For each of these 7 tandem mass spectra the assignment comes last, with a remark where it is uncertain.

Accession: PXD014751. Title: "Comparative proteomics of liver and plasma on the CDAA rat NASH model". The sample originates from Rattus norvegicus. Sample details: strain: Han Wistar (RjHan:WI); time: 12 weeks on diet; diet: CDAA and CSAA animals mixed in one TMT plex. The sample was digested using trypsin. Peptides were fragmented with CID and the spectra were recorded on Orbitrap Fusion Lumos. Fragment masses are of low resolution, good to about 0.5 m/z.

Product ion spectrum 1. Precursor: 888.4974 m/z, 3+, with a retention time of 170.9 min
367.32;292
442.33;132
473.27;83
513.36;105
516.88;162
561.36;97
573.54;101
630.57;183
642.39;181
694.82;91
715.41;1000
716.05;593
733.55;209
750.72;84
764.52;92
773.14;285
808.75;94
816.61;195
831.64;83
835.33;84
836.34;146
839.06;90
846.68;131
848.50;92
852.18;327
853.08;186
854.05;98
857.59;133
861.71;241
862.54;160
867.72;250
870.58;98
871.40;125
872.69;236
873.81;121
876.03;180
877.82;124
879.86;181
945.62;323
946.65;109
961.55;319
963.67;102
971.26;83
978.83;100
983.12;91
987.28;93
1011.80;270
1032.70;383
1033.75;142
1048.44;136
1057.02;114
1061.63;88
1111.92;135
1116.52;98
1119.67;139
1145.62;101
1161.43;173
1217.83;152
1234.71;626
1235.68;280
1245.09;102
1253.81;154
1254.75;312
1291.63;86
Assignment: [TMT6plex]-LVAEGFDSAN[Deamidated]GINISPDK[TMT6plex]K[TMT6plex]
Assignment confidence: near certain
Molecular formula: C110[13C]12H198N25[15N]3O37
Monoisotopic mass: 2662.4786 Da
Share of listed intensity explained: 56%
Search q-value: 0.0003
Order not fixed by the main ion series: F6-D7
Peak assignments:
| m/z | ion |
|---|---|
| 367.32 | y2(2+) |
| 442.33 | b2 |
| 513.36 | b3 |
| 516.88 | y5(2+) |
| 573.54 | y6(2+) |
| 630.57 | y7(2+) |
| 642.39 | b4 |
| 715.41 | y9(2+) |
| 733.55 | y2 |
| 773.14 | y10(2+) |
| 808.75 | y11(2+) |
| 816.61 | b14(2+) |
| 848.50 | y3 |
| 852.18 | y12(2+) |
| 945.62 | y4 |
| 946.65 | y4 M+1 |
| 961.55 | b7 |
| 983.12 | y14(2+) |
| 1011.80 | y15(2+) |
| 1032.70 | y5 |
| 1033.75 | y5 M+1 |
| 1111.92 | y17(2+) |
| 1119.67 | b9 |
| 1145.62 | y6 |
| 1161.43 | y18(2+) |
| 1234.71 | b10 |
| 1235.68 | b10 M+1 |
| 1291.63 | b11 |

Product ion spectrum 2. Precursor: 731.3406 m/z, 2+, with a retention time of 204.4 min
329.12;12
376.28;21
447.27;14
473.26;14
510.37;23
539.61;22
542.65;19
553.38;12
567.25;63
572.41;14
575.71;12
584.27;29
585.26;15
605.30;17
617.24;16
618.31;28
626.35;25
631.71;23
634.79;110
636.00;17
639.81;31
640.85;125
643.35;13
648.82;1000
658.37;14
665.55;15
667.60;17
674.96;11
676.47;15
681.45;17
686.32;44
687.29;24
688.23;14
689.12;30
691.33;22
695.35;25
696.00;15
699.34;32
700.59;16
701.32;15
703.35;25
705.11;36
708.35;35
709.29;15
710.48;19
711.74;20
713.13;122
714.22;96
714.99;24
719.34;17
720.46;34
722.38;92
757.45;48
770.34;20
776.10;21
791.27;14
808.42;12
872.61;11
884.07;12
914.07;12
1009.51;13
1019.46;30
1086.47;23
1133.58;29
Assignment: [TMT6plex]-LEDVADM[Oxidation]NYF
Assignment confidence: likely
Peak assignments:
| m/z | ion |
|---|---|
| 686.32 | b4 |
| 705.11 | y5 |
| 722.38 | precursor-18(2+) |
| 757.45 | b5 |
| 1019.46 | b7 |
| 1133.58 | b8 |

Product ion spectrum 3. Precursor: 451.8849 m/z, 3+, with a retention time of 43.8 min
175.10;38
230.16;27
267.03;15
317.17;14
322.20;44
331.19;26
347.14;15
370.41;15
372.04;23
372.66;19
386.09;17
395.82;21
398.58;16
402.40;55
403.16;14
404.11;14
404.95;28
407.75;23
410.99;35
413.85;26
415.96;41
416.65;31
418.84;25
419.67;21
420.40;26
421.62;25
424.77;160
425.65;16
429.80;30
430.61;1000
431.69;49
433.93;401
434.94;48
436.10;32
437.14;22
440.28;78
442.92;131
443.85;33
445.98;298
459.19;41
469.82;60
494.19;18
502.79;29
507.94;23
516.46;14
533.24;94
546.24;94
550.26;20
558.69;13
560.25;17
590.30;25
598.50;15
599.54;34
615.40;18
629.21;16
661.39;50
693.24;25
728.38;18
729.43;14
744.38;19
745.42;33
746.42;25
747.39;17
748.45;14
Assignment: [TMT6plex]-SSEQM[Oxidation]SHFR
Assignment confidence: near certain
Molecular formula: C53[13C]4H89N16[15N]O19S
Monoisotopic mass: 1352.6346 Da
Share of listed intensity explained: 20%
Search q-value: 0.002
Order not fixed by the main ion series: S1-E3
Peak assignments:
| m/z | ion |
|---|---|
| 175.10 | y1 |
| 322.20 | y2 |
| 331.19 | b4(2+) |
| 445.98 | precursor-18(3+) |
| 459.19 | y3 |
| 533.24 | b3 |
| 546.24 | y4 |
| 590.30 | b8(2+) |
| 661.39 | b4 |
| 693.24 | y5 |

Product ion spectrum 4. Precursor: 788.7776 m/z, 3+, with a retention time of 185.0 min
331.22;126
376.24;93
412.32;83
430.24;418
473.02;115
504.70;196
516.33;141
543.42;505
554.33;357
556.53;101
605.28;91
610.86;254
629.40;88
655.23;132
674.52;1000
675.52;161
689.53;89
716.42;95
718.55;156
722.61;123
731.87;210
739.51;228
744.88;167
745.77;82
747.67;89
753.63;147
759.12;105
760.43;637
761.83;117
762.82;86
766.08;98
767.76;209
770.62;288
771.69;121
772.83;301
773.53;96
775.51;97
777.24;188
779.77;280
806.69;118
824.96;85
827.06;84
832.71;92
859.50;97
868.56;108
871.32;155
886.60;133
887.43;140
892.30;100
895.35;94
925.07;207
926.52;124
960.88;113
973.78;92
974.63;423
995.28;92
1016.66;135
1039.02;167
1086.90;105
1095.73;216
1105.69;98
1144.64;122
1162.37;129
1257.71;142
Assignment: [TMT6plex]-AHFPINVVIQENGSLVEIR
Assignment confidence: near certain
Molecular formula: C104[13C]4H175N28[15N]O30
Monoisotopic mass: 2363.3164 Da
Share of listed intensity explained: 36%
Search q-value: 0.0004
Order not fixed by the main ion series: A1-V8
Peak assignments:
| m/z | ion |
|---|---|
| 516.33 | y4 |
| 554.33 | b8(2+) |
| 610.86 | b9(2+) |
| 629.40 | y5 or y11(2+) |
| 674.52 | b10(2+) |
| 716.42 | y6 |
| 739.51 | b11(2+) |
| 773.53 | y7 |
| 824.96 | b13(2+) |
| 868.56 | b14(2+) |
| 887.43 | y8 |
| 925.07 | b15(2+) |
| 974.63 | b16(2+) |
| 1016.66 | y9 |
| 1039.02 | b17(2+) |
| 1095.73 | b18(2+) |
| 1144.64 | y10 |
| 1257.71 | y11 |

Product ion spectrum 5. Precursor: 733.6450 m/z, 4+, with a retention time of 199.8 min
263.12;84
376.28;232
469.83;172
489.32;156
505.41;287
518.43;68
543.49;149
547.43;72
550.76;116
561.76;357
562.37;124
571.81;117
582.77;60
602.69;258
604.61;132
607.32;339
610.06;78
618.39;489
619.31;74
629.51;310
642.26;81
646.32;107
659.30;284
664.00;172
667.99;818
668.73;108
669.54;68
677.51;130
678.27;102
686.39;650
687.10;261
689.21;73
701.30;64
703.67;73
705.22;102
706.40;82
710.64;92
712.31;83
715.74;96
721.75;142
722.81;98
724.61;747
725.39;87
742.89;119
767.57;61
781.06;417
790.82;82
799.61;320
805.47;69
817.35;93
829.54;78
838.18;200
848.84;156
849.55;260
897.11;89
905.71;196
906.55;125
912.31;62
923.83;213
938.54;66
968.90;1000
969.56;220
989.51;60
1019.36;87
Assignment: [TMT6plex]-DHGGSIVNIIVLLNN[Deamidated]GFPTAAHSGAAR
Assignment confidence: very likely
Molecular formula: C126[13C]4H208N37[15N]O39
Monoisotopic mass: 2930.5565 Da
Share of listed intensity explained: 46%
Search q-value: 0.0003
Order not fixed by the main ion series: D1-V7, P18-R27
Peak assignments:
| m/z | ion |
|---|---|
| 469.83 | y10(2+) |
| 505.41 | b8(2+) |
| 543.49 | y11(2+) |
| 561.76 | b9(2+) |
| 571.81 | y12(2+) |
| 618.39 | b10(2+) |
| 629.51 | y13(2+) |
| 667.99 | b11(2+) |
| 686.39 | y14(2+) |
| 724.61 | b12(2+) |
| 742.89 | y15(2+) |
| 781.06 | b13(2+) |
| 799.61 | y16(2+) |
| 838.18 | b14(2+) |
| 848.84 | y17(2+) |
| 905.71 | y18(2+) |
| 938.54 | y10 |
| 1019.36 | y20(2+) |

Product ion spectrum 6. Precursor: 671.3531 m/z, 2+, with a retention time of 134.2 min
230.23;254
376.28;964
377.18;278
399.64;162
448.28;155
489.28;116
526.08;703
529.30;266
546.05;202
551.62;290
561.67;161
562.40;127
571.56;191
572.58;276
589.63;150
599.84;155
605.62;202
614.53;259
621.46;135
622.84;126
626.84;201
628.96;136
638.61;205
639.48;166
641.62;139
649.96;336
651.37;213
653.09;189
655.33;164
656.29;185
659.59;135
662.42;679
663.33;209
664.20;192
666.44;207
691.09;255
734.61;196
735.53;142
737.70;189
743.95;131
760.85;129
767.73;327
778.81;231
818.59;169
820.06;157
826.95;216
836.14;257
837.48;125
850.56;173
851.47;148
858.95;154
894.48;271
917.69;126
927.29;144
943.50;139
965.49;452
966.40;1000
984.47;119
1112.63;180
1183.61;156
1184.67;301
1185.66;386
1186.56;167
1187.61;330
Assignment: [TMT6plex]-FAGWC[Carbamidomethyl]DK[TMT6plex]
Assignment confidence: near certain
Molecular formula: C56[13C]8H94N12[15N]2O15S
Monoisotopic mass: 1340.6953 Da
Share of listed intensity explained: 25%
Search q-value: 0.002
Order not fixed by the main ion series: C5-D6
Peak assignments:
| m/z | ion |
|---|---|
| 376.28 | y1 |
| 448.28 | b2 |
| 651.37 | y3 |
| 662.42 | precursor-18(2+) |
| 837.48 | y4 |
| 894.48 | y5 |
| 965.49 | y6 |
| 966.40 | b6 |

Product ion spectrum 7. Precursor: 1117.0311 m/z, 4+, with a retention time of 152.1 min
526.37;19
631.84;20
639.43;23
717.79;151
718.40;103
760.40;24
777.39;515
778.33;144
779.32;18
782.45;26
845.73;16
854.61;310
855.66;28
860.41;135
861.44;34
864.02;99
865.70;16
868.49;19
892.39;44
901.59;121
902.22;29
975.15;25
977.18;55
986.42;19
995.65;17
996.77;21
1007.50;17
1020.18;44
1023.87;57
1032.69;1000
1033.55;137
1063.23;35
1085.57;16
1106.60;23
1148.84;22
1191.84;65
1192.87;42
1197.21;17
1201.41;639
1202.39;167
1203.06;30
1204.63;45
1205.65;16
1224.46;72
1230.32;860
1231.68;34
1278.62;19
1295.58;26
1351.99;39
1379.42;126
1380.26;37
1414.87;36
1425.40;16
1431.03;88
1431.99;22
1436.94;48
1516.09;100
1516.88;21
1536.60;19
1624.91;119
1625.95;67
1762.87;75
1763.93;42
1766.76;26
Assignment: [TMT6plex]-GQENSDFVRGDGTDLQDPAK[TMT6plex]IPEEEEQEDPYLNDR as its M+1 isotope
Assignment confidence: near certain
Molecular formula: C183[13C]8H293N49[15N]2O72
Monoisotopic mass: 4463.1043 Da
Share of listed intensity explained: 74%
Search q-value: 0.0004
Order not fixed by the main ion series: G1-D6, G10-D11, G12-T13, L15-Q16, P18-K20, P22-E28, P30-D34
Peak assignments:
| m/z | ion |
|---|---|
| 631.84 | b9(2+) |
| 717.79 | b11(2+) |
| 760.40 | y6-17 |
| 777.39 | y6 |
| 778.33 | y6 M+1 |
| 854.61 | b14(2+) |
| 860.41 | b6 |
| 861.44 | b6 M+1 |
| 864.02 | b20(3+) |
| 892.39 | y7 |
| 901.59 | b21(3+) |
| 975.15 | b16(2+) |
| 1007.50 | b7 |
| 1032.69 | b17(2+) |
| 1106.60 | b8 |
| 1201.41 | y18(2+) |
| 1230.32 | b29(3+) |
| 1351.99 | b21(2+) |
| 1379.42 | y21(2+) |
| 1431.03 | b34(3+) |
| 1436.94 | y22(2+) |
| 1516.09 | y24(2+) |
| 1762.87 | y14 |
| 1763.93 | y14 M+1 |